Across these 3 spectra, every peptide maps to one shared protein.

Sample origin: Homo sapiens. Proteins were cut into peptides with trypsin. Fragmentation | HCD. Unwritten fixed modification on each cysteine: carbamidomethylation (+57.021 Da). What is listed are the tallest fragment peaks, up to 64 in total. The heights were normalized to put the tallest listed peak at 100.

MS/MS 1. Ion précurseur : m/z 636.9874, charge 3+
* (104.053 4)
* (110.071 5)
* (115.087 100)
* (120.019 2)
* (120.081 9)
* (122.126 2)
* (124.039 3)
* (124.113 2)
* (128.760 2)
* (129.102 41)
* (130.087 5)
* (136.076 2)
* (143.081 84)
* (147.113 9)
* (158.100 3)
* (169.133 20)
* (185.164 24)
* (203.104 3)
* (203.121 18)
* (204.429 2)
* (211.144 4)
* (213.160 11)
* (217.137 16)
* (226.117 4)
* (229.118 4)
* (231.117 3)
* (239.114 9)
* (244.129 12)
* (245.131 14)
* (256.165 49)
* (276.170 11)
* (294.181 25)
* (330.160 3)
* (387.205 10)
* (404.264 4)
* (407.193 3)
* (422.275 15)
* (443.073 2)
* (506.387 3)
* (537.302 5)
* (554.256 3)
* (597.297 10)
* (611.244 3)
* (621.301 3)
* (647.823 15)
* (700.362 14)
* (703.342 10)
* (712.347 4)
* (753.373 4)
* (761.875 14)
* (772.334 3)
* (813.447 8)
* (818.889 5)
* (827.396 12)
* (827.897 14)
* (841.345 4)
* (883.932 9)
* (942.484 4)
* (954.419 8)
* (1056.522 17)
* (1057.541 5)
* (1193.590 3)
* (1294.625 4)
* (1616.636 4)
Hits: {"[Carbamyl]-VLMVETHNEIYDKFK": "99%"}
Matched peaks: 115.087 is a(1) | 143.081 is b(1) | 256.165 is b(2) | 129.102 is y(1)-H2O | 294.181 is y(2) | 203.121 is internal-MV-CO | 1056.522 is y(8) | 217.137 is internal-LM-CO | 422.275 is y(3) | 647.823 is y(10)++ | 245.131 is internal-LM | 700.362 is y(5) | 761.875 is y(12)++ | 827.897 is y(13)++ M+1 | 827.396 is y(13)++ | 244.129 is internal-DK | 276.170 is y(2)-H2O | 597.297 is y(9)++ | 703.342 is y(11)-H2O++ | 387.205 is b(3) | 147.113 is y(1) | 883.932 is y(14)++ | 120.081 is immonium F | 239.114 is internal-TH | 813.447 is y(6) | 537.302 is y(4) | 818.889 is y(13)-NH3++ | 110.071 is immonium H | 130.087 is y(1)-NH3 | 104.053 is immonium M | 712.347 is y(11)++ | 942.484 is y(7) | 1294.625 is y(10) | 229.118 is internal-VE | 753.373 is y(12)-NH3++ | 404.264 is y(3)-H2O | 231.117 is internal-MV | 554.256 is internal-YDKF | 407.193 is internal-YDK | 1193.590 is y(9) | 136.076 is immonium Y

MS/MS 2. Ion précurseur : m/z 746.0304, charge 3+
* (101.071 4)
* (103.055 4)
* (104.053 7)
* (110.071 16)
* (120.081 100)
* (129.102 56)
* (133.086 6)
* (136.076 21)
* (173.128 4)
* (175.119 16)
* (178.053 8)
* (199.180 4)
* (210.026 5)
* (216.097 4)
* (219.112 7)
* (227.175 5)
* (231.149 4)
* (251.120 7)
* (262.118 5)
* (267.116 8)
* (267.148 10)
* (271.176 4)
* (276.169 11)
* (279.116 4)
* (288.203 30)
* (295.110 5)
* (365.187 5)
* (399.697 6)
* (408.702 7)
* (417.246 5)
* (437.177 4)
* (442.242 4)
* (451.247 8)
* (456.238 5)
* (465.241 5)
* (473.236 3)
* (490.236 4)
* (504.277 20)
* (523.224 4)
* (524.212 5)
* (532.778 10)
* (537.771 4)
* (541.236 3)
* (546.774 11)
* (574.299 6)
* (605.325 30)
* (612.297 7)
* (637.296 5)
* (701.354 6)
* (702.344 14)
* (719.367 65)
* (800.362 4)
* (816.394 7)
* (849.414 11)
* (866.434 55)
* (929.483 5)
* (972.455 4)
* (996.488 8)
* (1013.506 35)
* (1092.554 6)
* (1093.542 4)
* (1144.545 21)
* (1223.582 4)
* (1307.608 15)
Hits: {"FKQSTHSIYMFFNTSELR": "98%"}
Matched peaks: 120.081 is immonium F | 719.367 is y(6) | 866.434 is y(7) | 1013.506 is y(8) | 288.203 is y(2) | 605.325 is y(5) | 1144.545 is y(9) | 136.076 is immonium Y | 504.277 is y(4) | 175.119 is y(1) | 110.071 is immonium H | 1307.608 is y(10) | 702.344 is y(6)-NH3 | 546.774 is b(9)++ | 276.169 is b(2) | 849.414 is y(7)-NH3 | 267.116 is internal-YM-CO | 104.053 is immonium M | 612.297 is b(10)++ | 816.394 is b(7) | 251.120 is internal-MF-CO | 408.702 is b(7)++ | 574.299 is b(5)-H2O | 399.697 is b(7)-H2O++ | 701.354 is y(6)-H2O | 1092.554 is b(9) | 465.241 is b(8)++ | 456.238 is b(8)-H2O++ | 365.187 is b(6)++ | 262.118 is internal-FN | 417.246 is y(3) | 929.483 is b(8) | 295.110 is internal-YM | 101.071 is immonium Q | 279.116 is internal-MF | 216.097 is internal-QS | 1223.582 is b(10) | 972.455 is y(16)-NH3++ | 537.771 is b(9)-H2O++ | 271.176 is y(2)-NH3

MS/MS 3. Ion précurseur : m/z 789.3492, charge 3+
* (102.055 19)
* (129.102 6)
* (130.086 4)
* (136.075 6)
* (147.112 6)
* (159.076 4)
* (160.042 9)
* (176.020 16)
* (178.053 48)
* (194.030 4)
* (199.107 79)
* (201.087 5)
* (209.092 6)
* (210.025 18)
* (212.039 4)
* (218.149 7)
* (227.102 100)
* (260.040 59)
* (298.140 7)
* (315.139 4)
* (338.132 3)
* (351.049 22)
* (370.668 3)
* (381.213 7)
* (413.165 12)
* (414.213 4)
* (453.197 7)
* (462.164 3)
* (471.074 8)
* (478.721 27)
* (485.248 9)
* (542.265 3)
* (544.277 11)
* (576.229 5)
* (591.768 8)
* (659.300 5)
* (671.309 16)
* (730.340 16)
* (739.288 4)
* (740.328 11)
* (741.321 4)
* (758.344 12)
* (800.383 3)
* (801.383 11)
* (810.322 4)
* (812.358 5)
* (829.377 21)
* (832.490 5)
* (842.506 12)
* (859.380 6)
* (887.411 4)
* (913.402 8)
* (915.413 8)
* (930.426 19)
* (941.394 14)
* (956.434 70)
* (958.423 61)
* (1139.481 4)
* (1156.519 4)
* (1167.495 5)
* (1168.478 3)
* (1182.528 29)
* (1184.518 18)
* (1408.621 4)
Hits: {"[Carbamyl]-DRVAGESAEPEPEPEADYYAK": "99%"}
Matched peaks: 227.102 is internal-EP | 199.107 is internal-EP-CO | 956.434 is y(8) | 958.423 is b(9) | 1182.528 is y(10) | 478.721 is y(8)++ | 829.377 is b(8) | 102.055 is immonium E | 930.426 is a(9) | 1184.518 is b(11) | 671.309 is b(6) | 730.340 is y(6) | 941.394 is y(17)++ | 413.165 is internal-PEAD | 758.344 is b(7) | 544.277 is y(4) | 740.328 is b(7)-H2O | 801.383 is a(8) | 485.248 is b(4) | 591.768 is y(10)++ | 381.213 is y(3) | 218.149 is y(2) | 453.197 is internal-EPEP | 298.140 is internal-AEP | 147.112 is y(1) | 209.092 is internal-EP-H2O | 129.102 is y(1)-H2O | 136.075 is immonium Y | 859.380 is y(7) | 1167.495 is b(11)-NH3 | 576.229 is internal-PEADY | 659.300 is y(5) | 201.087 is internal-AE | 812.358 is b(8)-NH3 | 1408.621 is y(12) | 739.288 is internal-PEADYY | 130.086 is y(1)-NH3 | 1156.519 is a(11) | 741.321 is b(7)-NH3 | 414.213 is b(3) | 315.139 is b(2) | 159.076 is internal-SA | 370.668 is b(7)-H2O++ | 542.265 is b(5)

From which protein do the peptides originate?
Transforming growth factor beta-1 proprotein (TGFB1, P01137).

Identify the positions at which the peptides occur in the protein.
DRVAGESAEPEPEPEADYYAK (86-106), VLMVETHNEIYDKFK (111-125), FKQSTHSIYMFFNTSELR (124-141).

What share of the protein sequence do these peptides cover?
The peptides include 52 of the 390 residues of the protein (13%).